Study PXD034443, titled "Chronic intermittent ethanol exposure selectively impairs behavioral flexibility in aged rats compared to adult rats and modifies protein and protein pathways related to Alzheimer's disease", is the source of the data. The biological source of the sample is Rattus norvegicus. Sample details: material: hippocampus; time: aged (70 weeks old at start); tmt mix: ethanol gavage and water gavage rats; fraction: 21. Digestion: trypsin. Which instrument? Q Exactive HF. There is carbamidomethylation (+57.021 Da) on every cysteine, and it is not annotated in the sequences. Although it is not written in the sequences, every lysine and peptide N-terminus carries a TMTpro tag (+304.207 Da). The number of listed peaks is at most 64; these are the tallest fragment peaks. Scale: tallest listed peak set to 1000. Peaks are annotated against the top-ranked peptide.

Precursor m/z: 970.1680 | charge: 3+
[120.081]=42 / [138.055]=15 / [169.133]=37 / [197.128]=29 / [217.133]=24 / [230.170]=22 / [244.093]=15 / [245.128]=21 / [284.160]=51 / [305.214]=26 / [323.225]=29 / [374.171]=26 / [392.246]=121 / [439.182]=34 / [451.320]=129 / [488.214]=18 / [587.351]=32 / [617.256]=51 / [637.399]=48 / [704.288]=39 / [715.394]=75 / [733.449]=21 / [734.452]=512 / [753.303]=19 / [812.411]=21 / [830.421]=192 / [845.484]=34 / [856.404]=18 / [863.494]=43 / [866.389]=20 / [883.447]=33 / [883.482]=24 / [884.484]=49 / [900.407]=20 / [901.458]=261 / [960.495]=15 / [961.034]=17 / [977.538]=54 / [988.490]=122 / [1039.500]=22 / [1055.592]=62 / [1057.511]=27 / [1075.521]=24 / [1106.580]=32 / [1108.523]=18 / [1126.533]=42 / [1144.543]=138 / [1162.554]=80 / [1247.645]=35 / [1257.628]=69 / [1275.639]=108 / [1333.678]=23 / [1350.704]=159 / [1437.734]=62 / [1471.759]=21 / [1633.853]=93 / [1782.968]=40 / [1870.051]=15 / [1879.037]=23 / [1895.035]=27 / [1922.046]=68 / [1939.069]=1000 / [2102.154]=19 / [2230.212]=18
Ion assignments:
- 451.320: y1 +K
- 637.399: y2 +W
- 734.452: y3 +P
- 863.494: y4 +E
- 977.538: y5 +N
- 1106.580: y6 +E
- 1350.704: y8 +PF
- 1437.734: y9 +S
- 1633.853: y11 +PV
- 392.246: b1 +S
- 715.394: b4 +PPE
- 830.421: b5 +D
- 901.458: b6 +A
- 988.490: b7 +S
- 1075.521: b8 +S
- 1162.554: b9 +S
- 1275.639: b10 +L
- 1471.759: b12 +PV
- 845.484: y4-H2O
- 1333.678: y8-NH3
- 812.411: b5-H2O
- 883.447: b6-H2O
- 1057.511: b8-H2O
- 1144.543: b9-H2O
- 1257.628: b10-H2O
- 960.495: a7
- 1247.645: a10
- 169.133: PV-CO internal
- 197.128: PV internal
- 217.133: PF-CO internal
- 244.093: EN internal
- 245.128: PF internal
- 284.160: PVS internal
- 374.171: PFE internal
- 439.182: PPED internal
- 488.214: PFEN internal
- 617.256: PFENE internal
- 120.081: imm. F
- 305.214: tag ion
Peptide call: SPPEDASSSLPVSPFENEPWK [secure, 99%]
Modifications: only the fixed ones; Elemental formula: C119[13C]14H200N26[15N]4O42; Mass error: +1.2 ppm; Explained intensity: 63%; Bonds covered: 16 of 20; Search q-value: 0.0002; Protein's organism: Rattus norvegicus; Stretches of unproven order: P2-E4, P11-V12, P14-F15